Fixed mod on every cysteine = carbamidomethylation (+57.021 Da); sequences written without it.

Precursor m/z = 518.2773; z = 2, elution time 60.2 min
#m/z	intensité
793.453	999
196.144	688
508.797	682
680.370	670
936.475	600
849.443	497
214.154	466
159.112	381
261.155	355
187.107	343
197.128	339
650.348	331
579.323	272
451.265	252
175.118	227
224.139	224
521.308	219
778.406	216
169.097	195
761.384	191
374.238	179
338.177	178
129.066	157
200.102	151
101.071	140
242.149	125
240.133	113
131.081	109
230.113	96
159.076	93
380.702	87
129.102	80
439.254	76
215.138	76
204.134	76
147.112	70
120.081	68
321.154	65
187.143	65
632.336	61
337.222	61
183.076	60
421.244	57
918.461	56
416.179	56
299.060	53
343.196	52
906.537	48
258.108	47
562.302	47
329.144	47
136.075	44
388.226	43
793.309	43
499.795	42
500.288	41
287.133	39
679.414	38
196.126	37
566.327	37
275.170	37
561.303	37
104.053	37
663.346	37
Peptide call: VSAQEFLGGK (prob. 99%)
Calculated monoisotopic mass: 1034.5397 Da
Mass error: +0.4 ppm
Share of listed intensity explained: 39%
Bond coverage: 9 of 9
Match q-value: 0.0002
Neutral mass: 1034.540 Da
Stretches of unproven order: none
Ion assignments:
- y9, 936.475
- y8, 849.443
- a2, 159.112
- y3, 261.155
- b2, 187.107
- y6, 650.348
- y5, 521.308
- y7, 778.406
- b2-H2O, 169.097
- y7-NH3, 761.384
- y4, 374.238
- immonium Q, 101.071
- b3-H2O, 240.133
- y7-H2O++, 380.702
- y1-H2O, 129.102
- y2, 204.134
- y1, 147.112
- immonium F, 120.081
- y6-H2O, 632.336
- y9-H2O, 918.461
- internal SAQE, 416.179
- internal AQE, 329.144
- internal SAQ, 287.133

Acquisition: The sample originates from Marchantia polymorpha. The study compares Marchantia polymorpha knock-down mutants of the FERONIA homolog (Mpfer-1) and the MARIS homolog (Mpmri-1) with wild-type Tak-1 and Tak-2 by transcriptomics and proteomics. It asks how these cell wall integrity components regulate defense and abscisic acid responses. The sample: run type: fraction series; material: thallus with rhizoids; pooled conditions: Tak-1, Tak-2, Mpfer-1, Mpmri-1; extract: strong cation exchange fractionation; fraction: SCX fraction 7. Protease used: trypsin. Spectra were recorded on Q Exactive Plus using HCD fragmentation.